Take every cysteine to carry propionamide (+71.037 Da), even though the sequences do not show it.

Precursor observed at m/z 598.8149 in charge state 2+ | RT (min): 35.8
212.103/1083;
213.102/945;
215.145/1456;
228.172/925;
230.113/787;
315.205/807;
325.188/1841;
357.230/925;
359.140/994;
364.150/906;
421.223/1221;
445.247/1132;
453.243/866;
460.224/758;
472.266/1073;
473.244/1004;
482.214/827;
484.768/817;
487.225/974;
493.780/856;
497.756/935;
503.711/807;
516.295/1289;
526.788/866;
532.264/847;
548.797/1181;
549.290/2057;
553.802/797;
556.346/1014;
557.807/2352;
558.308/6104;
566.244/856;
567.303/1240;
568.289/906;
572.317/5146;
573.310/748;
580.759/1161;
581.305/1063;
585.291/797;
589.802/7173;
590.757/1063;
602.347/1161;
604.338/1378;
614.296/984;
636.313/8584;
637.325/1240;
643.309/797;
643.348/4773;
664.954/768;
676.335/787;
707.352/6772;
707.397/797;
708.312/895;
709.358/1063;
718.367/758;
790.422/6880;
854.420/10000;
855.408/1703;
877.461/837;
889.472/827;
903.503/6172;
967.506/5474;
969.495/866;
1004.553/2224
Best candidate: QTLFASQVM[Oxidation]R
P(correct): 0.99
PTMs: oxidation on M9 | Formula: C51H85N15O16S | Mass error: +11.1 ppm | Explained intensity: 56% | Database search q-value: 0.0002 | Source protein: Cytosolic purine 5'-nucleotidase (NT5C2, P49902) | Position in protein: 447-456 | Organism: Homo sapiens
Interpreted peaks: b2-H2O = 212.103 | b2 = 230.113 | a3 = 315.205 | b3-H2O = 325.188 | y3 = 421.223 | b4-NH3 = 473.244 | y5-CH4SO = 572.317 | p-H2O²⁺ = 589.802 | y5 = 636.313 | y6-CH4SO = 643.348 | y6 = 707.352 | y7-CH4SO = 790.422 | y7 = 854.420 | y8-CH4SO = 903.503 | y8 = 967.506 | y9-CH4SO = 1004.553

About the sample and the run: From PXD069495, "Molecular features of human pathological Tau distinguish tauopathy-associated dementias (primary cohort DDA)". The sample is from Homo sapiens. Conditions of this sample: material: cerebral cortex; clinical group: Alzheimer disease; extract: sarkosyl-insoluble fraction. Digestion of the proteins employed trypsin. Source instrument: timsTOF Pro.